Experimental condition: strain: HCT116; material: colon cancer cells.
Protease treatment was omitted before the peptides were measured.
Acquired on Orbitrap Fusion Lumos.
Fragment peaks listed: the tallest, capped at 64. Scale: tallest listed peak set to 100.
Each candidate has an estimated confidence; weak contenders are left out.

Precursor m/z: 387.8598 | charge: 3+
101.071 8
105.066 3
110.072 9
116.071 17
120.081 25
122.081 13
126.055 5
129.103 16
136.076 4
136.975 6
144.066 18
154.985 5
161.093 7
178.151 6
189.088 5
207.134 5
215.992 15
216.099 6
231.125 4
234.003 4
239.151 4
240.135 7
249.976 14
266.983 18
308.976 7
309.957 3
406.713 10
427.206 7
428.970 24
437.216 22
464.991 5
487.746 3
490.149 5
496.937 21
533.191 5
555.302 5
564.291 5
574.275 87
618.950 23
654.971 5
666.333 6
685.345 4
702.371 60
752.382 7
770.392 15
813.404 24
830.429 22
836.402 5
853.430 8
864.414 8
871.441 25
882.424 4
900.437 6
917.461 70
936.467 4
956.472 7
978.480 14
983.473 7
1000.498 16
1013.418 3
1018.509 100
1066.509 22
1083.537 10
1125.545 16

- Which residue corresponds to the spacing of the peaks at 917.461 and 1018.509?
  With a residue mass of 101.048, threonine (T) matches the gap of 101.048.

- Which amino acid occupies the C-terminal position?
  Phenylalanine [F].

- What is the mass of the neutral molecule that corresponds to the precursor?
  A neutral mass of 1160.558 Da follows from (m/z − 1.00728) × 3.

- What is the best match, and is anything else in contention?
  (+42.01)-TTSQKHRDF, probability 99%

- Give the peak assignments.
  437.216: y3, 574.275: y4, 702.371: y5, 830.429: y6, 917.461: y7, 1018.509: y8, 144.066: b1, 685.345: y5-NH3, 813.404: y6-NH3, 406.713: y6-H2O++, 900.437: y7-NH3, 1000.498: y8-H2O, 978.480: b8-H2O, 116.071: a1, 161.093: internal-TS-CO, 189.088: internal-TS, 216.099: internal-SQ, 101.071: Imm-Q, 110.072: Imm-H, 120.081: Imm-F

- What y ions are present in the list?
  y3, y4, y5, y6, y7 and y8.

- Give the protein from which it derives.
  Barrier-to-autointegration factor (BANF1, O75531), residues 2 to 10.